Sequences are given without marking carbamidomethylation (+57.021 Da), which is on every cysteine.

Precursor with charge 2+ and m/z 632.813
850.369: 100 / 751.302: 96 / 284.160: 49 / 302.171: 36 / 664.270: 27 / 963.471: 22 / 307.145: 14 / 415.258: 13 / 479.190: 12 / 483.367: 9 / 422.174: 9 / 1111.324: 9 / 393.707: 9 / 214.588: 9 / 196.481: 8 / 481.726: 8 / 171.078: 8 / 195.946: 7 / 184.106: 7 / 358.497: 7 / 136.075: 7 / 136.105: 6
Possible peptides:
#1 TSLLVSGGAGDCK (very strong)
Formula: C51H89N15O20S
Theoretical neutral mass: 1263.6129 Da
Explained intensity: 82%
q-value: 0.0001
Measured neutral mass: 1263.611 Da
Peak assignments:
850.369,y9
751.302,y8
284.160,b3-H2O
302.171,b3
664.270,y7
963.471,y10
307.145,y2
415.258,b4
479.190,y4
422.174,y3
171.078,b2-H2O

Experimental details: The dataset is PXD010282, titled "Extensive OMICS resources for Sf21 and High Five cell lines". Species listed for the study: Spodoptera frugiperda and Trichoplusia ni. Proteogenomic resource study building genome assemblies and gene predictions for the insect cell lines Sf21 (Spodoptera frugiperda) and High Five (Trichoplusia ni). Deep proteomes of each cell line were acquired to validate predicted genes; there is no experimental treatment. Conditions of this sample: strain: High Five; material: cells; extract: tryptic peptides, high pH reversed-phase prefractionated; method: MaxQuant Andromeda peak list, HCD FTMS. Proteolysis: trypsin. Charge deconvolution was applied to those fragments whose charge was readable.